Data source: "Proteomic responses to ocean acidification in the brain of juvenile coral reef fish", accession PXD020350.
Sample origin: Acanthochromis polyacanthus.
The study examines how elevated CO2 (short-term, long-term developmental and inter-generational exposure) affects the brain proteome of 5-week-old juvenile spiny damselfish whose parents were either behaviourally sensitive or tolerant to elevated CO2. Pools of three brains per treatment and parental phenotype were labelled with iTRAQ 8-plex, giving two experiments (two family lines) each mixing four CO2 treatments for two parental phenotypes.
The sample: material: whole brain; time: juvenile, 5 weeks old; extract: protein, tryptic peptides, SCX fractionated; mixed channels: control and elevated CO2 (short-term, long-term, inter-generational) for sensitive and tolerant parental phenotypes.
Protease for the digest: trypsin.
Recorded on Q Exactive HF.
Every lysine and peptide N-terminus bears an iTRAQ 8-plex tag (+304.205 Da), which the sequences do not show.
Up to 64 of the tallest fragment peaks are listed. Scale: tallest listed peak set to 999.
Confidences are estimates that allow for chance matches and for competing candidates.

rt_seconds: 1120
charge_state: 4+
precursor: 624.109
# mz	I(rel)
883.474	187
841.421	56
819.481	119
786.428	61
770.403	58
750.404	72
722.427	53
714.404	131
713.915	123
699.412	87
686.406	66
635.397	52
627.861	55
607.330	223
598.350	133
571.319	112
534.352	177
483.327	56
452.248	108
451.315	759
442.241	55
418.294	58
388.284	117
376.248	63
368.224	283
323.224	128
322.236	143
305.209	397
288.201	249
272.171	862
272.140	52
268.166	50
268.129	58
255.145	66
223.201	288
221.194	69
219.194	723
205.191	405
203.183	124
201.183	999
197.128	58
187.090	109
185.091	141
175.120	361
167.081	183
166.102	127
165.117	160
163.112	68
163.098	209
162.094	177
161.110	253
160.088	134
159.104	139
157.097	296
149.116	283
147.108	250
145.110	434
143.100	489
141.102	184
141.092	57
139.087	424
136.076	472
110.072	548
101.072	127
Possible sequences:
1) M(+15.99)QKEITALAPSTM(+15.99)K: 85%
Formula: C87[13C]21H189N26[15N]3O32S2
Bond coverage: 9 of 13
Assigned peaks: 101.072 (Q immonium), 305.209 (cleaved tag), 442.241 (y5^2+), 451.315 (y1), 452.248 (b1), 534.352 (y2-CH4SO), 571.319 (b4^2+), 598.350 (y2), 627.861 (b5^2+), 635.397 (y3-CH4SO), 699.412 (y3), 713.915 (b7^2+), 722.427 (y4-CH4SO), 786.428 (y4), 819.481 (y5-CH4SO), 883.474 (y5)